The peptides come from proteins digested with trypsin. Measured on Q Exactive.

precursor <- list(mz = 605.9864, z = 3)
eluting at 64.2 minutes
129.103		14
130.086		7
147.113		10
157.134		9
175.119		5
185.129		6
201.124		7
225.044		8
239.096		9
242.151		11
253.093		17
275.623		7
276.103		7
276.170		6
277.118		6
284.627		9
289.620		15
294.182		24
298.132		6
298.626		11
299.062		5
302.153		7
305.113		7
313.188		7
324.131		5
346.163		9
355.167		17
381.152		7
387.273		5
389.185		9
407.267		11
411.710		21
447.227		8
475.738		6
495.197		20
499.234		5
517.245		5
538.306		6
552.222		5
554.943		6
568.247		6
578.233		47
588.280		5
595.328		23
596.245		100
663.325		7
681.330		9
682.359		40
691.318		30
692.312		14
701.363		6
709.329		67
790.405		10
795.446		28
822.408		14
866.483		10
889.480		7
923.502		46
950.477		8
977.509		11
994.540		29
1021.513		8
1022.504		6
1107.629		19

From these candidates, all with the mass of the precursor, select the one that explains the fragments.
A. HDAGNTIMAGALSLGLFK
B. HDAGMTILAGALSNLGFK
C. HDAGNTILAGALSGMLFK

HDAGNTILAGALSGMLFK, choice C.

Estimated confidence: 0.99
Peak identities:
596.25 b6
709.33 b7
578.23 b6-H2O
923.50 y9
682.36 y6
691.32 b7-H2O
994.54 y10
795.45 y7
294.18 y2
595.33 y5
411.71 b8++
495.20 b5
1107.63 y11
355.17 b7++
253.09 b2
289.62 b6-H2O++
822.41 b8
129.10 y1-H2O
298.63 b6++
242.15 int LAG
977.51 y10-NH3
407.27 y3
147.11 y1
866.48 y8
239.10 b5-H2O++
346.16 b7-H2O++
389.19 int LSGM
681.33 a7
157.13 int LA-CO
950.48 b10
1021.51 b11
447.23 b9++
130.09 y1-NH3
201.12 int LS
381.15 b4
313.19 int LAGA
302.15 int GML
276.10 int SGM
538.31 y4
185.13 int LA
568.25 a6
276.17 y2-H2O
475.74 b10++
324.13 b3